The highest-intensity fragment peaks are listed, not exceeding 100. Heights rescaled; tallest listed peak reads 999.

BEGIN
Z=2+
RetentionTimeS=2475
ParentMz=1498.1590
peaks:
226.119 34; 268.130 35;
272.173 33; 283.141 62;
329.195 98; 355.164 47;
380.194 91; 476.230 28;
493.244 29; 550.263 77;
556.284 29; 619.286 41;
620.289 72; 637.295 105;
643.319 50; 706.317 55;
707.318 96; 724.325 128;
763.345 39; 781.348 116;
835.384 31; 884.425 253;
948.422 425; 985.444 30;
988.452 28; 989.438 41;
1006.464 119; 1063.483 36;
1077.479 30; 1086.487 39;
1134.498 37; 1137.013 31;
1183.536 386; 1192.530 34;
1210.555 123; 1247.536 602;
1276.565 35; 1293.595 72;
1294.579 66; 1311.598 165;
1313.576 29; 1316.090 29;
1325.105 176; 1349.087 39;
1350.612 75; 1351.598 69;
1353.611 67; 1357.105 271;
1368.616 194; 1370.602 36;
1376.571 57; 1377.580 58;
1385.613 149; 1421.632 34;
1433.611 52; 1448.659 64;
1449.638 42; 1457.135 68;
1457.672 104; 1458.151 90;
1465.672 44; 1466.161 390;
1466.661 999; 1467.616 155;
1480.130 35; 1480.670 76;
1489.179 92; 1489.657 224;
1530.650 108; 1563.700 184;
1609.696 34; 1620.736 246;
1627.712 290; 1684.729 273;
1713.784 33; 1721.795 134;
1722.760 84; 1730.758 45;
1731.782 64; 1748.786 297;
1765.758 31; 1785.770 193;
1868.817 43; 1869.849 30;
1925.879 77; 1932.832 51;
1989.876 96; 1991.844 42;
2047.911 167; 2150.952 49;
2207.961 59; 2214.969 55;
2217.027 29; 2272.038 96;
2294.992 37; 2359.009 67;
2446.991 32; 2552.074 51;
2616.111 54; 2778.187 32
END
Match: no peptide assigned
Precursor neutral mass: 2994.303 Da

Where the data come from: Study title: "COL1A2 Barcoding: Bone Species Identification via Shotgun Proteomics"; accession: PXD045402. Digestion was done with trypsin. The instrument in this experiment was Q Exactive; ions were fragmented by HCD.